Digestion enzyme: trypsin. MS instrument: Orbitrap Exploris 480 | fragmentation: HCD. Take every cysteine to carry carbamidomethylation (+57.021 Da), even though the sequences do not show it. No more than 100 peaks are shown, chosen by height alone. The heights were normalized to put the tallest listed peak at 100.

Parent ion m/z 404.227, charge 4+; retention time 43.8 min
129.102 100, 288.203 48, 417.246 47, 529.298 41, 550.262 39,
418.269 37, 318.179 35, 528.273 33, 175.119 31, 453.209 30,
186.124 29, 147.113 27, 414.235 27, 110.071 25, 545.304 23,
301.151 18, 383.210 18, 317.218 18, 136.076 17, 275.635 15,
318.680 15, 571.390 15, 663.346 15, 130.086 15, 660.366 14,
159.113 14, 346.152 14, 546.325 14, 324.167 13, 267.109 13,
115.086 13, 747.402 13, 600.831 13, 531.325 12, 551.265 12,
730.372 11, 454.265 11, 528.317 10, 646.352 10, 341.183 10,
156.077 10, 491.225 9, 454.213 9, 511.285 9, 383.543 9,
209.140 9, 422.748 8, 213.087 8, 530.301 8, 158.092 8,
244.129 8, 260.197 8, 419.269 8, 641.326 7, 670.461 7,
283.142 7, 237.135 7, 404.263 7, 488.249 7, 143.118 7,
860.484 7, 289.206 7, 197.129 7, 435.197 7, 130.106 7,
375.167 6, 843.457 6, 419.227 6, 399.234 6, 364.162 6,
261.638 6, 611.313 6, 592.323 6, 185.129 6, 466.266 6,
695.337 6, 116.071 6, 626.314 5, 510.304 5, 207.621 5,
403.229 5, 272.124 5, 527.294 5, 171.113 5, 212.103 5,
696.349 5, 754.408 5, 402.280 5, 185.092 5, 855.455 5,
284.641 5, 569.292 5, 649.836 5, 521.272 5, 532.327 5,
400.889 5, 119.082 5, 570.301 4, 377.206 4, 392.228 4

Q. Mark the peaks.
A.
y1 +R 175.119
y2 +L 288.203
y3 +E 417.246
y4 +Q 545.304
y5 +T 646.352
y6 +T 747.402
y7 +L 860.484
y10++ +PDK 600.831
y10+++ 400.889
b2 +LG 171.113
b4 +KD 414.235
b4++ 207.621
b5 +P 511.285
b6 +D 626.314
b7 +K 754.408
y1-NH3 158.092
y3-H2O 399.234
y4-H2O 527.294
y4-NH3 528.273
y6-NH3 730.372
y7-NH3 843.457
y10-NH3++ 592.323
y11-NH3++ 649.836
a2 143.118
internal GKD 301.151
internal KDP 341.183
internal PDKL 454.265
y2 isotope 289.206

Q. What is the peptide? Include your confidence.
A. LGKDPDKLTTQELR (very strong, 99%)
Likely also present: SVHEPLQTGLK, 3+, precursor 403.56. Ions: y1 147.113, y2 260.197, y3 317.218, b3 324.167, y4 418.269, b4 453.209, y5 546.325, b5 550.262, b6 663.346